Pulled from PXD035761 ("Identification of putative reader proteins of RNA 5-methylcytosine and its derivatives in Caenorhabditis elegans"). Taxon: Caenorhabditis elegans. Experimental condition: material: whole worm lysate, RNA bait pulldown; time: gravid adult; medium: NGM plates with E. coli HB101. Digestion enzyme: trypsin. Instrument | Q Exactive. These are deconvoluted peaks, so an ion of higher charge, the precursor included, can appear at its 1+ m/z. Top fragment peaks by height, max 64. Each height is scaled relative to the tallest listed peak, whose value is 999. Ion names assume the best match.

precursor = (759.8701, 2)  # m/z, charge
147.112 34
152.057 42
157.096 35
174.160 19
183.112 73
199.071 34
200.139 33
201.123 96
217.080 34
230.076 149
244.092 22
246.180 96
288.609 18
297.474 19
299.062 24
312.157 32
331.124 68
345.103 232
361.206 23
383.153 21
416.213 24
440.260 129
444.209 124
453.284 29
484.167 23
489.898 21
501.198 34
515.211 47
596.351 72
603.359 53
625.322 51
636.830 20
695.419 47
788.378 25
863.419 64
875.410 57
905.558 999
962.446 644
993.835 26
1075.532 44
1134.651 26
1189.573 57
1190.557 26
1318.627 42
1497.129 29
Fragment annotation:
147.11,y1
246.18,y2
361.21,y3
625.32,y5
788.38,y6
875.41,y7
962.45,y8
1075.53,y9
1189.57,y10
1318.63,y11
201.12,b2
444.21,b4
183.11,b2-H2O
312.16,b3-H2O
416.21,a4
331.12,SEN internal
515.21,SYTY internal
Best hit: LSENISSYTYDVK [0.99]
Molecular formula: C67H103N15O25; Calculated mass: 1517.7250 Da; Intensity explained: 40%; Protein match: DNA-directed RNA polymerase subunit (rpoa-1, G5ED21); Protein positions: 1503-1515; Protein's organism: Caenorhabditis elegans